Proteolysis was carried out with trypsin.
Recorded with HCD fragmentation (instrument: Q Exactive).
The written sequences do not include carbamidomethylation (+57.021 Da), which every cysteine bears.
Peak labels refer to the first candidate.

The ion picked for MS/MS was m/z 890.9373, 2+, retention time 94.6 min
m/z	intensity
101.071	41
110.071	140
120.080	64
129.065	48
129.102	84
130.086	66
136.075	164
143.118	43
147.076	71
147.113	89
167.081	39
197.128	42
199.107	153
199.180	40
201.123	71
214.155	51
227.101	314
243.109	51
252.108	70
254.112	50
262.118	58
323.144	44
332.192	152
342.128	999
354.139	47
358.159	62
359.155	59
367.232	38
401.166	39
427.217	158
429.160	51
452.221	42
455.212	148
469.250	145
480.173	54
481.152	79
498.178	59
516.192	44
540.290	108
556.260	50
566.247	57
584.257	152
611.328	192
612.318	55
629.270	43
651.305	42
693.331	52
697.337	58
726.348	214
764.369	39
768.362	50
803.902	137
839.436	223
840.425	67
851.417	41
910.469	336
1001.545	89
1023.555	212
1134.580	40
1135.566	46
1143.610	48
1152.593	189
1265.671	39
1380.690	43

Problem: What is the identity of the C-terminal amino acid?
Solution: The residue is lysine (K).

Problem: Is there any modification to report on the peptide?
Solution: No, nothing to report.

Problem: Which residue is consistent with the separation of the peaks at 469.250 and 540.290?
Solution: That is a gap of 71.040, so it matches alanine (A) (residue mass 71.037).

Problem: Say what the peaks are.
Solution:
m/z 147.113: y1 +K
m/z 332.192: y3 +NA
m/z 469.250: y4 +H
m/z 540.290: y5 +A
m/z 611.328: y6 +A
m/z 726.348: y7 +D
m/z 839.436: y8 +L
m/z 910.469: y9 +A
m/z 1023.555: y10 +L
m/z 1152.593: y11 +E
m/z 1265.671: y12 +I
m/z 1380.690: y13 +D
m/z 803.902: y15²⁺ +PE
m/z 401.166: b4
m/z 516.192: b5 +D
m/z 629.270: b6 +I
m/z 129.102: y1-H2O
m/z 130.086: y1-NH3
m/z 201.123: y2-NH3
m/z 452.221: y4-NH3
m/z 1134.580: y11-H2O
m/z 1135.566: y11-NH3
m/z 254.112: b3-H2O
m/z 498.178: b5-H2O
m/z 147.076: a2
m/z 199.107: PE-CO internal
m/z 227.101: PE internal
m/z 252.108: HN internal
m/z 323.144: AHN internal
m/z 342.128: PED internal
m/z 358.159: EDI internal
m/z 429.160: SPED internal
m/z 455.212: PEDI internal
m/z 584.257: PEDIE internal
m/z 697.337: PEDIEL internal
m/z 110.071: imm H

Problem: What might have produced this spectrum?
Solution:
1. SSPEDIELALDAAHNAK	very strong

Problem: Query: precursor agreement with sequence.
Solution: Referenced to the computed m/z of 890.9392, the error is -2.2 ppm.

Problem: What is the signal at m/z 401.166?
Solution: The peak at m/z 401.166 is b4: the first 4 residues (SSPE), charge 1+.

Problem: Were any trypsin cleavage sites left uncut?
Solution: None.